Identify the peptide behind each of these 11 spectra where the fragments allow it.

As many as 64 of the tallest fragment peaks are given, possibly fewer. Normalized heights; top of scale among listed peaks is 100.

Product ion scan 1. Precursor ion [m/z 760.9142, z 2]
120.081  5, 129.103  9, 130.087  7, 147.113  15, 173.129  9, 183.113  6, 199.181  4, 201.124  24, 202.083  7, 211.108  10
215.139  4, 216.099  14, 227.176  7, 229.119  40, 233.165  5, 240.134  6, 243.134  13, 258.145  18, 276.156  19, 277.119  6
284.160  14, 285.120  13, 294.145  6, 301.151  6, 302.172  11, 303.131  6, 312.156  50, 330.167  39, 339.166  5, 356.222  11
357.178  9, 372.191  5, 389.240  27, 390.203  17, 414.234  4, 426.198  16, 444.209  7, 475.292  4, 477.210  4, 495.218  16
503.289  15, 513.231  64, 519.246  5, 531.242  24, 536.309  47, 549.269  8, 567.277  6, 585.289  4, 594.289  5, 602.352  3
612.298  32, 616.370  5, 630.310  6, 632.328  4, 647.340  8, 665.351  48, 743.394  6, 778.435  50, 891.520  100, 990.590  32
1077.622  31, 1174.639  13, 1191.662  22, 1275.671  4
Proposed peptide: [Formyl]-SLTNSVLIEFLEK (confidence 90%)
PTMs: formylation on the N-terminus; Cleavages seen: 11 of 12; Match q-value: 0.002; Source protein: Sodium stibogluconate resistance protein (Tb07.27E10.660, Q57ZF5)
Annotated peaks:
- 120.081: immonium F
- 129.103: y1-H2O
- 130.087: y1-NH3
- 147.113: y1
- 199.181: int(LI-CO)
- 201.124: a2
- 202.083: int(NS)
- 211.108: b2-H2O
- 215.139: int(LT)
- 216.099: int(TN)
- 227.176: int(LI)
- 229.119: b2
- 243.134: int(IE)
- 258.145: y2-H2O
- 276.156: y2
- 277.119: int(EF)
- 285.120: int(TNS-H2O)
- 301.151: int(NSV)
- 302.172: a3
- 303.131: int(TNS)
- 312.156: b3-H2O
- 330.167: b3
- 356.222: int(LIE)
- 372.191: int(IEF-H2O)
- 389.240: y3
- 390.203: int(IEF)
- 414.234: int(NSVL)
- 426.198: b4-H2O
- 444.209: b4
- 503.289: int(LIEF)
- 513.231: b5-H2O
- 519.246: int(EFLE)
- 531.242: b5
- 536.309: y4
- 612.298: b6-H2O
- 630.310: b6
- 647.340: y5-H2O
- 665.351: y5
- 743.394: b7
- 778.435: y6
- 891.520: y7
- 990.590: y8
- 1077.622: y9
- 1174.639: y10-NH3
- 1191.662: y10

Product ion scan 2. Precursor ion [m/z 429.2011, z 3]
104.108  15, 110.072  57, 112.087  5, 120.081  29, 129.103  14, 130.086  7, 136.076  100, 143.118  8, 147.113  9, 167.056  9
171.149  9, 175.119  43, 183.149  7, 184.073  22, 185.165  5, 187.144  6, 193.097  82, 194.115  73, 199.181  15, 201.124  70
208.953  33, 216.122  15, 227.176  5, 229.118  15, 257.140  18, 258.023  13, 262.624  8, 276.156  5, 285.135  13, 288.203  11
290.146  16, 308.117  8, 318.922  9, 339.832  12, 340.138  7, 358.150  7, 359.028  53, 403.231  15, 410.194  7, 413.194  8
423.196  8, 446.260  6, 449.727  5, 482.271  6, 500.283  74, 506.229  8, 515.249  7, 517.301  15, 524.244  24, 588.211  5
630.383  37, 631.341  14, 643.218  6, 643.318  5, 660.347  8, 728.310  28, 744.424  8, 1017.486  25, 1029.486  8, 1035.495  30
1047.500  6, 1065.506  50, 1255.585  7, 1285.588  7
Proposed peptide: none found

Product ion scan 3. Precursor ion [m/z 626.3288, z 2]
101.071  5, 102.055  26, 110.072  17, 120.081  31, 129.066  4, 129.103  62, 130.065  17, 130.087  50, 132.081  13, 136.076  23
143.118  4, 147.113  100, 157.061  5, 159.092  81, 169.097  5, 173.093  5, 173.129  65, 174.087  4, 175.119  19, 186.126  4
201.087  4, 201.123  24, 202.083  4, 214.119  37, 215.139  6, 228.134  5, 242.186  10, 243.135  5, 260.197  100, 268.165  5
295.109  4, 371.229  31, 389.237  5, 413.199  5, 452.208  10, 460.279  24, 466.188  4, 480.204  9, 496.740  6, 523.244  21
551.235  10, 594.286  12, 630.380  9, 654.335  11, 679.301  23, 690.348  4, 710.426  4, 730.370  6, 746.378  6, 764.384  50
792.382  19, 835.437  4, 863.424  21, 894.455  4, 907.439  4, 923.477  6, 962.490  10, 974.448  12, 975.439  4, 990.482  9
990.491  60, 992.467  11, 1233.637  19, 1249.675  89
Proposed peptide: GGVLEAAGIAEIK and an aluminium ion in place of three protons (+23.958 Da), position not fixed by the fragments (confidence 90%)
Source protein: Acetyl-CoA carboxylase, putative (Tb08.10K10.720, Q57YR7)
Annotated peaks:
- 102.055: immonium E
- 129.103: y1-H2O
- 130.087: y1-NH3
- 147.113: y1
- 186.126: a3
- 214.119: b3
- 242.186: y2-H2O
- 260.197: y2
- 371.229: y3-H2O
- 389.237: y3
- 452.208: a5
- 460.279: y4
- 480.204: b5
- 523.244: a6
- 551.235: b6
- 630.380: y6
- 679.301: b8
- 764.384: a9
- 792.382: b9
- 863.424: b10
- 907.439: y9-H2O
- 974.448: b11-H2O
- 992.467: b11

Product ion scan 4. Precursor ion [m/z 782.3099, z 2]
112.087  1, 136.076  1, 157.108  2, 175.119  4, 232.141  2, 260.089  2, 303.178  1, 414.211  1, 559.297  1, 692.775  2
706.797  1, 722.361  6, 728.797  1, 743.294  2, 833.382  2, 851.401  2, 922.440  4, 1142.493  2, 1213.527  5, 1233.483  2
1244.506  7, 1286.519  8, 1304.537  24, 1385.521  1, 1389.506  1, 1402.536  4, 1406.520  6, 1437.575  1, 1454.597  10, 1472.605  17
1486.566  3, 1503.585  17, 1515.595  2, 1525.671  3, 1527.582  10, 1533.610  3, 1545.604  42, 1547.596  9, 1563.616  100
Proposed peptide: unassigned

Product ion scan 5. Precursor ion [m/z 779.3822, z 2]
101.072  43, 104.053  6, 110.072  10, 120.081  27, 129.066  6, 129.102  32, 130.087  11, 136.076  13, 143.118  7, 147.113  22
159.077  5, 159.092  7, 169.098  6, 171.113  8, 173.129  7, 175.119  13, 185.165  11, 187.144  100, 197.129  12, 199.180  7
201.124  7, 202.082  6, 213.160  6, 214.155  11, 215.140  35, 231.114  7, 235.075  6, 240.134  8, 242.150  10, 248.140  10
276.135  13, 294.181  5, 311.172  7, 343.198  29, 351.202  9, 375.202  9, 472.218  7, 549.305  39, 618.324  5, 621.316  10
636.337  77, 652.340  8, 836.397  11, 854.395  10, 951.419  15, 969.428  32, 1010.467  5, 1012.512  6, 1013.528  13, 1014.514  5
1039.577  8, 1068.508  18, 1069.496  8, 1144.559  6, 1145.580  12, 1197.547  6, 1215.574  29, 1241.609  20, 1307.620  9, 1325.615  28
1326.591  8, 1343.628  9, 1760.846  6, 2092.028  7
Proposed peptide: TIQFVDW[Dioxidation]SPTGFK (confidence 90%)
PTMs: dioxidation on W7; Cleavages seen: 10 of 12; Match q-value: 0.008; Source protein: Tubulin alpha chain (TB927.1.2340, Q4GYY5)
Annotated peaks:
- 101.072: immonium Q
- 120.081: immonium F
- 129.102: y1-H2O
- 130.087: y1-NH3
- 147.113: y1
- 159.077: int(TG)
- 159.092: immonium W
- 187.144: a2
- 197.129: b2-H2O
- 214.155: int(IQ-CO)
- 215.140: b2
- 242.150: int(IQ)
- 248.140: int(QF-CO)
- 276.135: int(QF)
- 294.181: y2
- 343.198: b3
- 351.202: y3
- 375.202: int(QFV)
- 549.305: y5
- 618.324: y6-H2O
- 636.337: y6
- 836.397: y7-H2O
- 854.395: y7
- 951.419: y8-H2O
- 969.428: y8
- 1068.508: y9
- 1197.547: y10-H2O
- 1215.574: y10
- 1325.615: y11-H2O
- 1326.591: y11-NH3
- 1343.628: y11

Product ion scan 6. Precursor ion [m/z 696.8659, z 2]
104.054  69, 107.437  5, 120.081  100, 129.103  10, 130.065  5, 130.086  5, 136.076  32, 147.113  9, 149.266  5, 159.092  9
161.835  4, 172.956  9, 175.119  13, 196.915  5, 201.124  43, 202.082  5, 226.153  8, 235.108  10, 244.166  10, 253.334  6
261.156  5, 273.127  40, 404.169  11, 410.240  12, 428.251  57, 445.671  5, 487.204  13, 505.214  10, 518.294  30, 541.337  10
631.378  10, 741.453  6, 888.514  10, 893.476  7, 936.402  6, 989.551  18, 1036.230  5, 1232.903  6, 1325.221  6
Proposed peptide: [Formyl]-IMMTFSIIPSPK (confidence 90%)
PTMs: formylation on the N-terminus; Cleavages seen: 8 of 11; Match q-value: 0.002; Source protein: Tubulin beta chain (TB927.1.2330, Q4GYY6)
Annotated peaks:
- 104.054: immonium M
- 120.081: immonium F
- 129.103: y1-H2O
- 130.086: y1-NH3
- 147.113: y1
- 201.124: int(SI)
- 226.153: y2-H2O
- 235.108: int(FS)
- 244.166: y2
- 273.127: b2
- 404.169: b3
- 410.240: y4-H2O
- 428.251: y4
- 487.204: b4-H2O
- 505.214: b4
- 541.337: y5
- 741.453: y7
- 888.514: y8
- 989.551: y9

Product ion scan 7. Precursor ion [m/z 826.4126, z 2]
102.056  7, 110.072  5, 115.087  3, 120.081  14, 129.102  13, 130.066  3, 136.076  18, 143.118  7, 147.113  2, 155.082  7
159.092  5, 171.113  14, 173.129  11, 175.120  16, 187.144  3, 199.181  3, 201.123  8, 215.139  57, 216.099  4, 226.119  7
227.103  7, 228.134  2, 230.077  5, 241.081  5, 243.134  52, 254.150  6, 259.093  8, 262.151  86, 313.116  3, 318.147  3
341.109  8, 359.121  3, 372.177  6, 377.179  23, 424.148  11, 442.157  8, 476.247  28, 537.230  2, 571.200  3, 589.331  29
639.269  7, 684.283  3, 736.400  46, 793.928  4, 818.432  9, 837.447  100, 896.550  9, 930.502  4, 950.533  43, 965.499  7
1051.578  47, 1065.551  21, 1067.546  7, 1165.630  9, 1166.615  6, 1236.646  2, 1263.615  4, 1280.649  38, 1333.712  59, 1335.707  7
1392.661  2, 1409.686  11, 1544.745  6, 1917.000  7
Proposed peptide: IEENN[Deamidated]TLTFIVDSR (confidence 70%) or IEEN[Deamidated]NTLTFIVDSR (confidence 30%)
Source protein: Large ribosomal subunit protein uL23 (RPL23A, P41165)
Annotated peaks for the first candidate:
- 102.056: immonium E
- 120.081: immonium F
- 175.120: y1
- 215.139: a2
- 230.077: int(NN[Deamidated])
- 241.081: int(EE-H2O)
- 243.134: b2
- 259.093: int(EE)
- 262.151: y2
- 341.109: int(ENN[Deamidated]-H2O)
- 359.121: int(ENN[Deamidated])
- 372.177: b3
- 377.179: y3
- 476.247: y4
- 589.331: y5
- 684.283: b6-H2O
- 736.400: y6
- 837.447: y7
- 950.533: y8
- 1051.578: y9
- 1166.615: y10
- 1263.615: y11-NH3
- 1280.649: y11
- 1392.661: y12-NH3
- 1409.686: y12

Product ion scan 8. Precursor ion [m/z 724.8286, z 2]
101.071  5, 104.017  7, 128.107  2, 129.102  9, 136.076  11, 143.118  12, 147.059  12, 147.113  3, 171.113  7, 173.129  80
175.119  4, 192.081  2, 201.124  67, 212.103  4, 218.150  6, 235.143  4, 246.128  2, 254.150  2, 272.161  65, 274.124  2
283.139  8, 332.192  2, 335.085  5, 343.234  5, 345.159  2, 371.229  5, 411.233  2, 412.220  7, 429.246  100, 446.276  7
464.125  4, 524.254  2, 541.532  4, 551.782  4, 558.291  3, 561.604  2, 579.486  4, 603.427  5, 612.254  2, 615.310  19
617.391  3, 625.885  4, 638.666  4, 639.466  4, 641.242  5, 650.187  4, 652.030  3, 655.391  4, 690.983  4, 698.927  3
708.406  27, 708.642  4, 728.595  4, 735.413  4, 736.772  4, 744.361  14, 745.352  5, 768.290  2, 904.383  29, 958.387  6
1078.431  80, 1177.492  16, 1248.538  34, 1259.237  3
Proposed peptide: TVAVC[Propionamide]C[Carbamidomethyl]EGEPNAK (confidence 90%)
PTMs: propionamide on C5 and carbamidomethylation on C6; Cleavages seen: 11 of 12; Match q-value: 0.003; Source protein: 3-methylcrotonyl-CoA carboxylase, putative (Tb08.10K10.840, Q57YQ4)
Annotated peaks:
- 129.102: y1-H2O
- 143.118: int(VA-CO)
- 147.113: y1
- 171.113: int(VA)
- 173.129: a2
- 201.124: b2
- 212.103: int(PN)
- 218.150: y2
- 246.128: int(VC[Propionamide]-CO)
- 254.150: b3-H2O
- 272.161: b3
- 274.124: int(VC[Propionamide])
- 283.139: int(PNA)
- 332.192: y3
- 335.085: int(C[Propionamide]C[Carbamidomethyl])
- 343.234: a4
- 345.159: int(AVC[Propionamide])
- 371.229: b4
- 411.233: y4-H2O
- 412.220: y4-NH3
- 429.246: y4
- 464.125: int(C[Propionamide]C[Carbamidomethyl]E)
- 558.291: y5
- 615.310: y6
- 744.361: y7
- 904.383: y8
- 1078.431: y9
- 1177.492: y10
- 1248.538: y11

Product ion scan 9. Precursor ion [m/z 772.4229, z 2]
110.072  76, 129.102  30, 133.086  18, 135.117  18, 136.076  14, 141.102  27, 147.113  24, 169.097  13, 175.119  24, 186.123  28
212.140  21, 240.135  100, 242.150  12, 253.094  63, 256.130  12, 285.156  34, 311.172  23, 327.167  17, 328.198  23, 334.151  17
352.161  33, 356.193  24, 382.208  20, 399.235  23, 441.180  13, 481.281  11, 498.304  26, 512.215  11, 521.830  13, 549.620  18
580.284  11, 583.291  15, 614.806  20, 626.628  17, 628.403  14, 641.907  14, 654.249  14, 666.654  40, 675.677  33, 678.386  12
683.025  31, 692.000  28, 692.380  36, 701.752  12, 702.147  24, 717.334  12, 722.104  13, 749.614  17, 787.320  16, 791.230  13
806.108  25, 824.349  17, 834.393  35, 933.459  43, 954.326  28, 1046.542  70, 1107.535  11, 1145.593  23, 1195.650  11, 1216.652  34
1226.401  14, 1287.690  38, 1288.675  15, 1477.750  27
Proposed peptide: AK[Carbamidomethyl]AAVIVANHYAMK (confidence 65%) or [Carbamidomethyl]-AKAAVIVANHYAMK (confidence 5%) or something else (confidence 30%)
Annotated peaks for the first candidate:
- 110.072: immonium H
- 129.102: y1-H2O
- 136.076: immonium Y
- 147.113: y1
- 240.135: b2-NH3
- 242.150: int(AAV)
- 285.156: int(VAN)
- 311.172: b3-NH3
- 328.198: b3
- 382.208: b4-NH3
- 399.235: b4
- 481.281: b5-NH3
- 498.304: b5
- 834.393: y7
- 933.459: y8
- 1046.542: y9
- 1195.650: b11
- 1216.652: y11
- 1287.690: y12

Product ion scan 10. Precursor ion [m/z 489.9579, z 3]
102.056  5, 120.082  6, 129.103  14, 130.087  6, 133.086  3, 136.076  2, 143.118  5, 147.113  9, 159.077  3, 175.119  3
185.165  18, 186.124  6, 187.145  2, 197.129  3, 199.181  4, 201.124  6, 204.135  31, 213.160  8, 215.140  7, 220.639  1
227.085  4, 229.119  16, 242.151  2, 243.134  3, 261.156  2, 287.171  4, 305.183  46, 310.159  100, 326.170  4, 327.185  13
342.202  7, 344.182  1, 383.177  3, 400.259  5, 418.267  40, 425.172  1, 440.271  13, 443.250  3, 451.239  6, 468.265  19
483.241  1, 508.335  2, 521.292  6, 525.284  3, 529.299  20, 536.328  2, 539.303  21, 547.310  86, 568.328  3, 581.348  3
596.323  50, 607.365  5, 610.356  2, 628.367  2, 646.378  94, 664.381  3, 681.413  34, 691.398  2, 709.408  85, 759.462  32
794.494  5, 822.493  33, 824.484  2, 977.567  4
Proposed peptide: K[Biotin]LAGILVELTGK (confidence 90%)
PTMs: biotinylation on K1; Cleavages seen: 10 of 11; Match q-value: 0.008; Source protein: Bifunctional ligase/repressor BirA (birA, P06709)
Annotated peaks:
- 102.056: immonium E
- 129.103: y1-H2O
- 130.087: y1-NH3
- 147.113: y1
- 159.077: int(TG)
- 185.165: int(LV-CO)
- 186.124: y2-H2O
- 187.145: int(LT-CO)
- 197.129: int(LT-H2O)
- 201.124: y4-NH3²⁺
- 204.135: y2
- 213.160: int(LV)
- 215.140: int(LT)
- 229.119: int(VE)
- 242.151: int(LAG)
- 243.134: int(EL)
- 287.171: y3-H2O
- 305.183: y3
- 326.170: int(ELT-H2O)
- 327.185: a1
- 342.202: int(LVE)
- 344.182: int(ELT)
- 400.259: y4-H2O
- 418.267: y4
- 440.271: a2
- 443.250: int(VELT)
- 451.239: b2-NH3
- 468.265: b2
- 521.292: b3-H2O
- 529.299: y5-H2O
- 539.303: b3
- 547.310: y5
- 568.328: a4
- 596.323: b4
- 628.367: y6-H2O
- 646.378: y6
- 681.413: a5
- 691.398: b5-H2O
- 709.408: b5
- 759.462: y7
- 794.494: a6
- 822.493: b6

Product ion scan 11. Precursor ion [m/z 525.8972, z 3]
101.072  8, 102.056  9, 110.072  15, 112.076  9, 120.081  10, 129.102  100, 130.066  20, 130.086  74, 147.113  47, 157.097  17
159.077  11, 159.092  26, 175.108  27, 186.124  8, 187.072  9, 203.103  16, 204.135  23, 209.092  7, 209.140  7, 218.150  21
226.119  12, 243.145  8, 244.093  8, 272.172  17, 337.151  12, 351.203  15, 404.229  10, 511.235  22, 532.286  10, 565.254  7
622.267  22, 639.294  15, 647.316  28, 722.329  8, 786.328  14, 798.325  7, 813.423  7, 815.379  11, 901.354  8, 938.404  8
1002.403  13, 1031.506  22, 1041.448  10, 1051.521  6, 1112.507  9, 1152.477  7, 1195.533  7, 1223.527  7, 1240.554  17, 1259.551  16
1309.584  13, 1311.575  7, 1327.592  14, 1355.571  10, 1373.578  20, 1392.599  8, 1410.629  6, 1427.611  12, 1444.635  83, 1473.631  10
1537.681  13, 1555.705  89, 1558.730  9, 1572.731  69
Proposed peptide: TTNKETN[Deamidated]M[Oxidation]QC[Carbamidomethyl]FGK (confidence 98%)
PTMs: deamidation on N7, oxidation on M8 and carbamidomethylation on C10; Cleavages seen: 10 of 12; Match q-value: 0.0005; Source protein: Kinesin-like protein (Tb10.61.1750, Q388B7)
Annotated peaks:
- 101.072: immonium Q
- 102.056: immonium E
- 120.081: immonium F
- 129.102: y1-H2O
- 130.086: y1-NH3
- 147.113: y1
- 175.108: a2
- 186.124: y2-H2O
- 203.103: b2
- 204.135: y2
- 351.203: y3
- 511.235: y4
- 622.267: y5-NH3
- 639.294: y5
- 722.329: y6-CH4SO
- 786.328: y6
- 901.354: y7
- 938.404: y8-CH4SO
- 1002.403: y8
- 1259.551: y10
- 1309.584: y11-CH4SO
- 1355.571: y11-H2O
- 1373.578: y11
- 1410.629: y12-CH4SO

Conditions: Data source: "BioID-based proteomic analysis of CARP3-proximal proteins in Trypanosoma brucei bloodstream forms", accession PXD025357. Taxon: Trypanosoma brucei. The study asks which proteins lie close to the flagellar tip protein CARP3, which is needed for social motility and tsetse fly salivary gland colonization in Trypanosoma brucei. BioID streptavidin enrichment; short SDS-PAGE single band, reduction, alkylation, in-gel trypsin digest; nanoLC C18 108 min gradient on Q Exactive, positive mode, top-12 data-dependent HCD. The peptides result from digestion with trypsin. Instrument | Q Exactive. Fragment m/z values are singly charged equivalents where a charge could be assigned, and as recorded otherwise.